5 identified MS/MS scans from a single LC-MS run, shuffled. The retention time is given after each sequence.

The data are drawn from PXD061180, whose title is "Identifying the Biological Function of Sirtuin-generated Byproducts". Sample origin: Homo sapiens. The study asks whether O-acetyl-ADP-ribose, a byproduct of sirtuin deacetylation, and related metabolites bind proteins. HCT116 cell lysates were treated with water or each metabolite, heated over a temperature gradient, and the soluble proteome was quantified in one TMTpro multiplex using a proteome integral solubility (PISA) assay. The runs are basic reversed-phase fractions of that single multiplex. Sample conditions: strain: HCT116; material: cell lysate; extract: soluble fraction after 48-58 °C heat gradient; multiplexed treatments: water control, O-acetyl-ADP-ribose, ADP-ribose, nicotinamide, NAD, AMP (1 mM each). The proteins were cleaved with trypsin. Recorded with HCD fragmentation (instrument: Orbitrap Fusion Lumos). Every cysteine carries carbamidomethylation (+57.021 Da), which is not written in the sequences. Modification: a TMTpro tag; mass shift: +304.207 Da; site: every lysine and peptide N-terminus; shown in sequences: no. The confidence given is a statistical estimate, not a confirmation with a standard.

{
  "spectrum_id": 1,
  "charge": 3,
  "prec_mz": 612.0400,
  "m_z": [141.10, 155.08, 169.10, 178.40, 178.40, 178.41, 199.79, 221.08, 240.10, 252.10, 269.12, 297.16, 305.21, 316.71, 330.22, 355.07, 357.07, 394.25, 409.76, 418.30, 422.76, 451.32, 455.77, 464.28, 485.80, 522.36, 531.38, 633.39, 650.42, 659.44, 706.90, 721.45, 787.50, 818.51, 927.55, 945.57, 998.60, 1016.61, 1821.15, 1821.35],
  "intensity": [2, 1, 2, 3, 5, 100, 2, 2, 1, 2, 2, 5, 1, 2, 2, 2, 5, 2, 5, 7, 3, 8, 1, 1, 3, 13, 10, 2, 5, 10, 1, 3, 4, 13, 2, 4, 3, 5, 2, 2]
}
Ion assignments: y1+ (451.32), y2+ (522.36), y3+ (650.42), y4+ (721.45), y5+ (818.51), y5++ (409.76), b1+ (418.30), b2+ (531.38), b3+ (659.44), b4+ (787.50), b6+ (945.57), b7+ (1016.61), y3-NH3+ (633.39), b6-H2O+ (927.55), b7-H2O+ (998.60), internal PAQ (297.16), cleaved tag (305.21)
Match: LLQQGTAPAQAK [99%]
Retention time: 29.9 min

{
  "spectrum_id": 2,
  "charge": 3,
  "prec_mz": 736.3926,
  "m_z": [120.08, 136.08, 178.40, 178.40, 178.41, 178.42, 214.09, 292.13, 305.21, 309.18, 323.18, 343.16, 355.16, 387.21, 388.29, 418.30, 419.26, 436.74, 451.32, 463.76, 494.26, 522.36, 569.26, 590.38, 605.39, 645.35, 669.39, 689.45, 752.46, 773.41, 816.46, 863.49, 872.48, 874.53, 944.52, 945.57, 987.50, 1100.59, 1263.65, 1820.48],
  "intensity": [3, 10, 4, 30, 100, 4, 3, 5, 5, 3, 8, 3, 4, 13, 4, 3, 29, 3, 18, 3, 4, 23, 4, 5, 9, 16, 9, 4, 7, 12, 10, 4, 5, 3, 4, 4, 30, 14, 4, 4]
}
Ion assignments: y1+ (451.32), y2+ (522.36), y3+ (669.39), y4+ (816.46), y5+ (944.52), b1+ (419.26), b3+ (645.35), b4+ (773.41), b5+ (872.48), b6+ (987.50), b7+ (1100.59), b8+ (1263.65), y3-CH4SO+ (605.39), y4-CH4SO+ (752.46), internal YQ (292.13), internal QVD (343.16), internal PEQ (355.16), internal PEQVD (569.26), F immonium (120.08), Y immonium (136.08), cleaved tag (305.21)
Match: NPEQVDLYQFM(+15.99)AK [99%]
Retention time: 52.1 min

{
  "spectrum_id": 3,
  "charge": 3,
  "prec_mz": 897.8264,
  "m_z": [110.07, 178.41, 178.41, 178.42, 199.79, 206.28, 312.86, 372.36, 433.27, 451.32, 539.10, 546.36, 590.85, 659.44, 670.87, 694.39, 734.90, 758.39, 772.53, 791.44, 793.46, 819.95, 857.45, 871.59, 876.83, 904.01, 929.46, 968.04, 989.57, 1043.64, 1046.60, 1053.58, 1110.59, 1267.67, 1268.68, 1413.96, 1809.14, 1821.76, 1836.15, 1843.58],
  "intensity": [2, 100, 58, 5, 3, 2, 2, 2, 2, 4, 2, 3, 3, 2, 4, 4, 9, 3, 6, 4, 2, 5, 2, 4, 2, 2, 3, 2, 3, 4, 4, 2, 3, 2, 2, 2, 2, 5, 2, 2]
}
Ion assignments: y1+ (451.32), y3+ (758.39), y4+ (857.45), y6+ (1053.58), y7+ (1110.59), b1+ (433.27), b2+ (546.36), b3+ (659.44), b4+ (772.53), b5+ (871.59), b7+ (1043.64), b8++ (590.85), b9++ (670.87), b10++ (734.90), b11++ (791.44), b12++ (819.95), y3-CH4SO+ (694.39), y4-CH4SO+ (793.46), y6-CH4SO+ (989.57), y7-CH4SO+ (1046.60), H immonium (110.07)
Match: QLILVGDHCQLGPVVM(+15.99)CK [99%]
Retention time: 63.8 min

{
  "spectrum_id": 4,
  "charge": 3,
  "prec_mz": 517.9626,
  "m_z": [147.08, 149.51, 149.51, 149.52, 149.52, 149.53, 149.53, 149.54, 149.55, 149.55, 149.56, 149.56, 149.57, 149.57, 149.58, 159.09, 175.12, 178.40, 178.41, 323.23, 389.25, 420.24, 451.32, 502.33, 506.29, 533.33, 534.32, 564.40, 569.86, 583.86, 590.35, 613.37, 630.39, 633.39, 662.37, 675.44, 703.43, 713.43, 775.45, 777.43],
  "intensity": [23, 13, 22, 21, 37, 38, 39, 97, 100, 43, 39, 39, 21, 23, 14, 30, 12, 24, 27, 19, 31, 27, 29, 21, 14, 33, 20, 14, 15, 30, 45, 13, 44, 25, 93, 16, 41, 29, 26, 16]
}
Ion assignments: y1+ (175.12), y3+ (389.25), y4+ (502.33), y5+ (630.39), y6+ (777.43), b1+ (420.24), b2+ (533.33), b3+ (662.37), b4+ (775.45), y5-NH3+ (613.37), y6-CH4SO+ (713.43)
Match: DLEIM(+15.99)QILTR [99%]
Retention time: 65.6 min

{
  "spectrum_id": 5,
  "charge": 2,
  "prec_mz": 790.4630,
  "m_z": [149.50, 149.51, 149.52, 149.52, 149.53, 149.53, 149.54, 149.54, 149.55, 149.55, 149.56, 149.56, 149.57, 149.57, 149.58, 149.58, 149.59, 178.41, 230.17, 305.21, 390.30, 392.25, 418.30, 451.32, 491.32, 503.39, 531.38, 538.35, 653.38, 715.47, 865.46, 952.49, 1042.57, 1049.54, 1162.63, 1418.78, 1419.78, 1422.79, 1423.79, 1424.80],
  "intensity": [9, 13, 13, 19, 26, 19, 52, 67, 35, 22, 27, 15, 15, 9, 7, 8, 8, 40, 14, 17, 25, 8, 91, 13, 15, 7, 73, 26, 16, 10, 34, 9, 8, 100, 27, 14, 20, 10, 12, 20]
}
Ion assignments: y1+ (451.32), y2+ (538.35), y3+ (653.38), y5+ (865.46), y6+ (952.49), y7+ (1049.54), y8+ (1162.63), b1+ (418.30), b2+ (531.38), b4+ (715.47), b7+ (1042.57), a1+ (390.30), a2+ (503.39), cleaved tag (305.21)
Match: IIPSPDDSK [99%]
Retention time: 36.8 min